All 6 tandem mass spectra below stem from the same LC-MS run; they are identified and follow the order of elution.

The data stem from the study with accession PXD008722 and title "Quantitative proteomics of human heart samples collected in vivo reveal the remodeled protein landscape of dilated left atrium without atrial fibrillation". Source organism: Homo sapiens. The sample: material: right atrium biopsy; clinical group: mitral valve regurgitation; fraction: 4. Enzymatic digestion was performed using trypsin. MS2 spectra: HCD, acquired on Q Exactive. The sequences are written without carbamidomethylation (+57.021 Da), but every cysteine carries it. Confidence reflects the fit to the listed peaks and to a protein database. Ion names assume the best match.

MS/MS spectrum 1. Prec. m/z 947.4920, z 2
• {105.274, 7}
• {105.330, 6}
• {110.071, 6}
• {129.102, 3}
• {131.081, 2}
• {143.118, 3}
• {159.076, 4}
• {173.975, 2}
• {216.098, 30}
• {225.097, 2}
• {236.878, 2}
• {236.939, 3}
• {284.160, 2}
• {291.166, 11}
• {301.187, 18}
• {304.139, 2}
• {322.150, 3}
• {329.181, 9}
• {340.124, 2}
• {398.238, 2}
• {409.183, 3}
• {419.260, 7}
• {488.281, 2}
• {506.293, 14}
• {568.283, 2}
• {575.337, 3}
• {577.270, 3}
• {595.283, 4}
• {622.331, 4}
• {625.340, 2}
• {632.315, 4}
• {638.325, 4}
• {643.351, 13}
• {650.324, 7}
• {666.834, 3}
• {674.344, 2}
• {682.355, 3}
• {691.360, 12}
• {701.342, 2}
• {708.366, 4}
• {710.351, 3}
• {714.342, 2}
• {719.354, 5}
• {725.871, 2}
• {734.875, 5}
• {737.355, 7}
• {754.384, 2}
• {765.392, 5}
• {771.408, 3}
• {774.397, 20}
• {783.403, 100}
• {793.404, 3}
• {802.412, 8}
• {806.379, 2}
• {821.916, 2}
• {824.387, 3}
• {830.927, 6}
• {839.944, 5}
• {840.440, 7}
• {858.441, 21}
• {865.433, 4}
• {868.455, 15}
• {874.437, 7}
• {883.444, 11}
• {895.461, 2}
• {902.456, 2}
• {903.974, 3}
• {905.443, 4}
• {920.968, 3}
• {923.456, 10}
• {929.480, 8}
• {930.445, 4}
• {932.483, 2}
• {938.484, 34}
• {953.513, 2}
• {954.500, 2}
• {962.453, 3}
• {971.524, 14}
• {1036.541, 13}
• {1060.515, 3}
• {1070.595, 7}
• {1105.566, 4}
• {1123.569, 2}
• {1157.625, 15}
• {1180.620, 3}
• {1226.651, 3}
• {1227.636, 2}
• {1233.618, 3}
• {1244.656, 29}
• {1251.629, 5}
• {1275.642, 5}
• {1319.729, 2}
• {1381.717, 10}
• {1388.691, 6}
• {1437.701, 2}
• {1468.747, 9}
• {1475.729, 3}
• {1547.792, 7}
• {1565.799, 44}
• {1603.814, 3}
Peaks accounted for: 291.166 = y3 +GSK | 419.260 = y4 +K | 506.293 = y5 +S | 643.351 = y6 +H | 771.408 = y7 +Q | 858.441 = y8 +S | 971.524 = y9 +I | 1070.595 = y10 +V | 1157.625 = y11 +S | 1244.656 = y12 +S | 1381.717 = y13 +H | 691.360 = y13^2 | 1468.747 = y14 +S | 734.875 = y14^2 | 1565.799 = y15 +P | 783.403 = y15^2 | 839.944 = y16^2 +L | 868.455 = y17^2 +G | 903.974 = y18^2 +A | 159.076 = b2 +SA | 216.098 = b3 +G | 329.181 = b4 +L | 650.324 = b7 +PSH | 737.355 = b8 +S | 824.387 = b9 +S | 923.456 = b10 +V | 1036.541 = b11 +I | 1123.569 = b12 +S | 1251.629 = b13 +Q | 1388.691 = b14 +H | 1475.729 = b15 +S | 1603.814 = b16 +K | 802.412 = b16^2 | 830.927 = b17^2 +G | 874.437 = b18^2 +S | 129.102 = y1-18 | 488.281 = y5-18 | 625.340 = y6-18 | 754.384 = y7-17 | 953.513 = y9-18 | 954.500 = y9-17 | 1226.651 = y12-18 | 1227.636 = y12-17 | 682.355 = y13-18^2 | 725.871 = y14-18^2 | 1547.792 = y15-18 | 774.397 = y15-18^2 | 895.461 = y18-17^2 | 632.315 = b7-18 | 806.379 = b9-18 | 905.443 = b10-18 | 1105.566 = b12-18 | 1233.618 = b13-18 | 793.404 = b16-18^2 | 821.916 = b17-18^2 | 865.433 = b18-18^2 | 131.081 = a2 | 301.187 = a4 | 622.331 = a7 | 938.484 = p-18^2 | 225.097 = int SH | 304.139 = int PSH-18 | 322.150 = int PSH | 409.183 = int PSHS | 595.283 = int PSHSSV | 110.071 = Imm-H | 840.440 = y16^2 isotope
Possible identities:
- SAGLPSHSSVISQHSKGSK | 99%
Formula: C79H132N26O28
Calculated mass: 1892.9704 Da
Mass error: -0.5 ppm

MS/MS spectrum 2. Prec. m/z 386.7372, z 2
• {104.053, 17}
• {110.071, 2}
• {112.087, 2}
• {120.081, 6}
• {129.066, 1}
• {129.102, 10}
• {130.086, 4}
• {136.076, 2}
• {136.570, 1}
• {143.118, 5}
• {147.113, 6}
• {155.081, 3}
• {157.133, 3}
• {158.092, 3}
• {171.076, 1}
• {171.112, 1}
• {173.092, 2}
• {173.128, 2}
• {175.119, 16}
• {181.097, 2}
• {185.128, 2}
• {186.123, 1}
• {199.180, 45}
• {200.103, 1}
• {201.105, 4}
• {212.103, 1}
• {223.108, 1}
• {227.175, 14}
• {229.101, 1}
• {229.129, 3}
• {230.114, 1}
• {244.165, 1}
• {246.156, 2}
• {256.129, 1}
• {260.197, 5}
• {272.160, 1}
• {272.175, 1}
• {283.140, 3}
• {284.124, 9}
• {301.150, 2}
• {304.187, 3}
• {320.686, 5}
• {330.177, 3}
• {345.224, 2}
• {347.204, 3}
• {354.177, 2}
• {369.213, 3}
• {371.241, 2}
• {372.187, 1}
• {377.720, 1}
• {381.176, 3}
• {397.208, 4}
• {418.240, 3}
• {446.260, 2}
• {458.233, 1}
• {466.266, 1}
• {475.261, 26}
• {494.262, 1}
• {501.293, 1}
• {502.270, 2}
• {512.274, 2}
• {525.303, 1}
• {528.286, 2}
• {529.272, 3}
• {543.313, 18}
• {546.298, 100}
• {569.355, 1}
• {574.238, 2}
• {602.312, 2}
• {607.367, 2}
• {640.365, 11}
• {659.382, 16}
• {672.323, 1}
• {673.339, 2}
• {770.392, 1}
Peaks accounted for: 175.119 = y1 +R | 246.156 = y2 +A | 347.204 = y3 +T | 418.240 = y4 +A | 475.261 = y5 +G | 546.298 = y6 +A | 659.382 = y7 +L | 227.175 = b2 +LL | 158.092 = y1-17 | 229.129 = y2-17 | 330.177 = y3-17 | 458.233 = y5-17 | 528.286 = y6-18 | 529.272 = y6-17 | 199.180 = a2 | 129.066 = int AG | 155.081 = int AT-18 | 157.133 = int LA-28 | 173.092 = int AT | 185.128 = int LA | 200.103 = int AGA | 212.103 = int GAT-18 | 230.114 = int GAT | 301.150 = int AGAT | 112.087 = Imm-R-17
Possible identities:
- LLAGATAR | 99%
Formula: C33H61N11O10
Calculated mass: 771.4603 Da
Mass error: -0.6 ppm

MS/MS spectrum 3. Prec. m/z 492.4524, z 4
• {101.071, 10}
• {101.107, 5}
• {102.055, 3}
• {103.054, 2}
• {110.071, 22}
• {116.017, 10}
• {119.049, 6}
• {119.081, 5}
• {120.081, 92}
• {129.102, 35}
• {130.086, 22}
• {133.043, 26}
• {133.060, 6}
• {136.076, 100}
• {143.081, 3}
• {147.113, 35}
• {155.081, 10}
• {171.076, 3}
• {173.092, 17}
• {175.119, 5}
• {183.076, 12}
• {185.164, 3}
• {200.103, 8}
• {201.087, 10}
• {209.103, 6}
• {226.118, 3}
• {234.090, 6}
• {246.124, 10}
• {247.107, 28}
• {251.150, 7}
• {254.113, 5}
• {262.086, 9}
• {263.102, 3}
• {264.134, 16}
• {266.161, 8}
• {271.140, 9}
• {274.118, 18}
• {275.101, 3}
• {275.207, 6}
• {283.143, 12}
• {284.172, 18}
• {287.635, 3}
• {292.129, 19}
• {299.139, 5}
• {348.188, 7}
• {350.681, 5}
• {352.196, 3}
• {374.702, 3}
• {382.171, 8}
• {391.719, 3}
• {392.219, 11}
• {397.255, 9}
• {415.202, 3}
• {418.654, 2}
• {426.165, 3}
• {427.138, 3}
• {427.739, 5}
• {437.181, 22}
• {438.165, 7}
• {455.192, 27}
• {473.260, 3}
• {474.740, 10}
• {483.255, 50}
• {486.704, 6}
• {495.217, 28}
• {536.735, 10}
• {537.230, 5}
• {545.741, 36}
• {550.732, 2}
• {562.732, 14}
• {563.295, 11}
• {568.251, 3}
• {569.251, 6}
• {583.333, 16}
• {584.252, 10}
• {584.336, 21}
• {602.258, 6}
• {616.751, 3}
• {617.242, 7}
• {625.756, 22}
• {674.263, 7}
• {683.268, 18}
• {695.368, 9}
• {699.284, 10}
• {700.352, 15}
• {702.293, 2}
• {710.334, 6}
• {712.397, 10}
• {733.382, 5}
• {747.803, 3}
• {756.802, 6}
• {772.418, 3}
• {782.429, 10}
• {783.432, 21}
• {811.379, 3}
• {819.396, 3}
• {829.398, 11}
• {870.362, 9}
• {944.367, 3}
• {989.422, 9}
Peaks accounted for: 147.113 = y1 +K | 275.207 = y2 +K | 563.295 = y4 +CQ | 700.352 = y5 +H | 350.681 = y5^2 | 829.398 = y6 +E | 415.202 = y6^2 | 989.422 = y7 +C | 495.217 = y7^2 | 545.741 = y8^2 +T | 625.756 = y9^2 +C | 683.268 = y10^2 +D | 756.802 = y11^2 +F | 292.129 = b2 +QY | 455.192 = b3 +Y | 602.258 = b4 +F | 129.102 = y1-18 | 130.086 = y1-17 | 811.379 = y6-18 | 486.704 = y7-17^2 | 536.735 = y8-18^2 | 537.230 = y8-17^2 | 616.751 = y9-18^2 | 617.242 = y9-17^2 | 674.263 = y10-18^2 | 747.803 = y11-18^2 | 274.118 = b2-18 | 275.101 = b2-17 | 437.181 = b3-18 | 438.165 = b3-17 | 584.252 = b4-18 | 699.284 = b5-18 | 101.071 = a1 | 264.134 = a2 | 234.090 = int CT-28 | 262.086 = int CT | 263.102 = int FD | 426.165 = int YFD | 427.138 = int CEH | 101.107 = Imm-K | 102.055 = Imm-E | 110.071 = Imm-H | 120.081 = Imm-F | 133.043 = Imm-C(cam) | 136.076 = Imm-Y
Possible identities:
- QYYFDCTCEHCQKK | 99%
Formula: C83H119N23O27S3
Calculated mass: 1965.7808 Da
Mass error: -0.1 ppm

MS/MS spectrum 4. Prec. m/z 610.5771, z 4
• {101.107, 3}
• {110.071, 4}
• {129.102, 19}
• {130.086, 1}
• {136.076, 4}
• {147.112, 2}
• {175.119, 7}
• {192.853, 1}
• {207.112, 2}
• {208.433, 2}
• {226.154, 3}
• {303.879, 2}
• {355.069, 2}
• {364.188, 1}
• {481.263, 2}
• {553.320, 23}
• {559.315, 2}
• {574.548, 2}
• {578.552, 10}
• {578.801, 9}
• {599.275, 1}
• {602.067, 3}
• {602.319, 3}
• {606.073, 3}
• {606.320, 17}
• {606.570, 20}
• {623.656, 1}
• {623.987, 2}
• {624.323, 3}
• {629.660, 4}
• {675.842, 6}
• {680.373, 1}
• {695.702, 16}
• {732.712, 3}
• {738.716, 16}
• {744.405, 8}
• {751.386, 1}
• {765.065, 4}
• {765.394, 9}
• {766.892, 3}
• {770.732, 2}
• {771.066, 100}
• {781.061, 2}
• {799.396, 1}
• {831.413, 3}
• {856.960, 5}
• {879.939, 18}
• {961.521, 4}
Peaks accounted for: 175.119 = y1 +R | 553.320 = y5 | 961.521 = y9 | 481.263 = y9^2 | 559.315 = y10^2 +R | 680.373 = y12^2 +LE | 744.405 = y14^2 +GA | 856.960 = y16^2 +PQ | 695.702 = y19^3 +SRE | 738.716 = y20^3 +E | 771.066 = y21^3 +P | 578.552 = y21^4 | 226.154 = b2 +KP | 364.188 = b6^2 | 629.660 = b17^3 | 101.107 = a1 | 606.073 = p-18^4 | 606.320 = p-17^4 | 599.275 = int PESRE | 110.071 = Imm-H | 578.801 = y21^4 isotope | 606.570 = p-17^4 isotope
Possible identities:
- KPESREPQGALERPPVDHGLAR | 90%
Formula: C104H171N35O33
Calculated mass: 2438.2779 Da
Mass error: +0.6 ppm

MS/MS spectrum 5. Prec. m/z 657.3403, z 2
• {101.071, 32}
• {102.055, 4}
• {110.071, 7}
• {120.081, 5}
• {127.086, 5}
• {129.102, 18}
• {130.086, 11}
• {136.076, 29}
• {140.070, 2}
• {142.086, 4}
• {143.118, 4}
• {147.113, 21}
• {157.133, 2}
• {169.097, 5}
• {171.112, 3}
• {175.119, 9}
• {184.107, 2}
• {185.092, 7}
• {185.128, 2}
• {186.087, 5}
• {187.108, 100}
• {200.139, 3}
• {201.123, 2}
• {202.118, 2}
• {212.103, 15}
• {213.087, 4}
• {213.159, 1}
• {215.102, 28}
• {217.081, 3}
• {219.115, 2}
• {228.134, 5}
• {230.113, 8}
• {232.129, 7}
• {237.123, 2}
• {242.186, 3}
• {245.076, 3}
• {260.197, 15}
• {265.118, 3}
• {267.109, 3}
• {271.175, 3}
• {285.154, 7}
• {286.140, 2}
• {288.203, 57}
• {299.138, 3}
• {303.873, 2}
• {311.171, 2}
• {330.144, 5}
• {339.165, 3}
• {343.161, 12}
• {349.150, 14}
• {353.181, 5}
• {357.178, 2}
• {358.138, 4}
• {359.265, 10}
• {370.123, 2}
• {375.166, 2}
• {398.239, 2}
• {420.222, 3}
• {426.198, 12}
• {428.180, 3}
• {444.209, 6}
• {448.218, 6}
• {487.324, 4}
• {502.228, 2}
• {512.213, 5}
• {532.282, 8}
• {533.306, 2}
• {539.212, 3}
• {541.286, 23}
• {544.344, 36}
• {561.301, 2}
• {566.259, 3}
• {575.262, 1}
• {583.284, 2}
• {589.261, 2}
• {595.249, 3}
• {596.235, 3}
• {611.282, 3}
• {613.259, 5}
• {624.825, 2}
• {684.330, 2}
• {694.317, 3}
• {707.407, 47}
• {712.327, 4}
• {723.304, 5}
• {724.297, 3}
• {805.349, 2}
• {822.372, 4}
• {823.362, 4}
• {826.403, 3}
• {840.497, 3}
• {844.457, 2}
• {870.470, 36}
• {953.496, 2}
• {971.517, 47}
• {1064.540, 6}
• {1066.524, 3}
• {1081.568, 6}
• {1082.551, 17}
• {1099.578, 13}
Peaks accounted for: 147.113 = y1 +K | 260.197 = y2 +L | 359.265 = y3 +V | 487.324 = y4 +Q | 544.344 = y5 +G | 707.407 = y6 +Y | 870.470 = y7 +Y | 971.517 = y8 +T | 1099.578 = y9 +Q | 215.102 = b2 +DV | 343.161 = b3 +Q | 444.209 = b4 +T | 129.102 = y1-18 | 130.086 = y1-17 | 242.186 = y2-18 | 1081.568 = y9-18 | 1082.551 = y9-17 | 541.286 = y9-18^2 | 426.198 = b4-18 | 589.261 = b5-18 | 187.108 = a2 | 186.087 = int GQ | 200.139 = int VQ-28 | 202.118 = int QT-28 | 212.103 = int QT-18 | 213.159 = int VL | 228.134 = int VQ | 230.113 = int QT | 237.123 = int TY-28 | 265.118 = int TY | 285.154 = int GQV | 349.150 = int YGQ | 398.239 = int GQVL | 428.180 = int TYY | 448.218 = int YGQV | 512.213 = int YYGQ | 101.071 = Imm-Q | 136.076 = Imm-Y
Possible identities:
- DVQTYYGQVLK | 99%
Formula: C60H92N14O19
Calculated mass: 1312.6663 Da
Mass error: -0.2 ppm

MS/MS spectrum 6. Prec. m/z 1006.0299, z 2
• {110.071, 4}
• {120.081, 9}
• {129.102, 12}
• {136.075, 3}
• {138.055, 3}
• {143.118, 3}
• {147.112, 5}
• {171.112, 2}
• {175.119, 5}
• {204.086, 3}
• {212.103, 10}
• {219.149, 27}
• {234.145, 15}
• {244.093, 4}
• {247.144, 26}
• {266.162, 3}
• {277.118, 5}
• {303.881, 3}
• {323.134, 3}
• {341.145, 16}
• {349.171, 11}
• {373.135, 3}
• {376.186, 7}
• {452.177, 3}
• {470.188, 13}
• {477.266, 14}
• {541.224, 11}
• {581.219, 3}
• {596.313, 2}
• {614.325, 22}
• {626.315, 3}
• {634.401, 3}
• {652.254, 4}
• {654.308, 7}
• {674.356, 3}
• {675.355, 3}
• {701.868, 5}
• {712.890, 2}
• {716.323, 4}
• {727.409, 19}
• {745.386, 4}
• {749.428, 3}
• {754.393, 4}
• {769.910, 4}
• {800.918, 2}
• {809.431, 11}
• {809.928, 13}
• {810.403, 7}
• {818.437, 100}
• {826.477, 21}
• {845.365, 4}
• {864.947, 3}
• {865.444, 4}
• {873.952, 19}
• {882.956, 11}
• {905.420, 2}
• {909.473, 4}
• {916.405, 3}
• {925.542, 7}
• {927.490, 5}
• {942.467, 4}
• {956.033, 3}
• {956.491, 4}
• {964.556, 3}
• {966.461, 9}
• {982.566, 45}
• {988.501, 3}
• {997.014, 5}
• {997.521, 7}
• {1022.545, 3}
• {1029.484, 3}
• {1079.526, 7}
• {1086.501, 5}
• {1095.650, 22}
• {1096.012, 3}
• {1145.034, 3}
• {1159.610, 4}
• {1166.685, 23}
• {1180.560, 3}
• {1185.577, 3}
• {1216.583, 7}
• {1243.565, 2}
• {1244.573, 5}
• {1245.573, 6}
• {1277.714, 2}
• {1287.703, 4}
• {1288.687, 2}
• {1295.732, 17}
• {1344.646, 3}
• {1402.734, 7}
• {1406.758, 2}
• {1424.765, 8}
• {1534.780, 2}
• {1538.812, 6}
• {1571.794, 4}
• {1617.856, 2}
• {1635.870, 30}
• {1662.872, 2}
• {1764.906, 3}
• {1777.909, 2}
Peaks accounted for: 147.112 = y1 +K | 234.145 = y2 +S | 349.171 = y3 +D | 477.266 = y4 +K | 614.325 = y5 +H | 727.409 = y6 +L | 826.477 = y7 +V | 925.542 = y8 +V | 982.566 = y9 +G | 1095.650 = y10 +L | 1166.685 = y11 +A | 1295.732 = y12 +E | 1424.765 = y13 +E | 712.890 = y13^2 | 1538.812 = y14 +N | 769.910 = y14^2 | 1635.870 = y15 +P | 818.437 = y15^2 | 1764.906 = y16 +E | 882.956 = y16^2 | 956.491 = y17^2 +F | 247.144 = b2 +VF | 376.186 = b3 +E | 716.323 = b6 +PNE | 845.365 = b7 +E | 916.405 = b8 +A | 1029.484 = b9 +L | 1086.501 = b10 +G | 1185.577 = b11 +V | 1534.780 = b14 +VLH | 1662.872 = b15 +K | 1777.909 = b16 +D | 129.102 = y1-18 | 596.313 = y5-18 | 964.556 = y9-18 | 1277.714 = y12-18 | 1406.758 = y13-18 | 1617.856 = y15-18 | 809.431 = y15-18^2 | 809.928 = y15-17^2 | 873.952 = y16-18^2 | 219.149 = a2 | 997.014 = p-18^2 | 997.521 = p-17^2 | 143.118 = int LG-28 | 171.112 = int LG | 212.103 = int PN | 244.093 = int NE | 266.162 = int HK | 277.118 = int FE | 323.134 = int EPN-18 | 341.145 = int EPN | 373.135 = int NEE | 470.188 = int EPNE | 541.224 = int PNEEA | 654.308 = int PNEEAL | 110.071 = Imm-H | 120.081 = Imm-F
Possible identities:
- VFEPNEEALGVVLHKDSK | 99%
Formula: C90H143N23O29
Calculated mass: 2010.0422 Da
Mass error: +1.5 ppm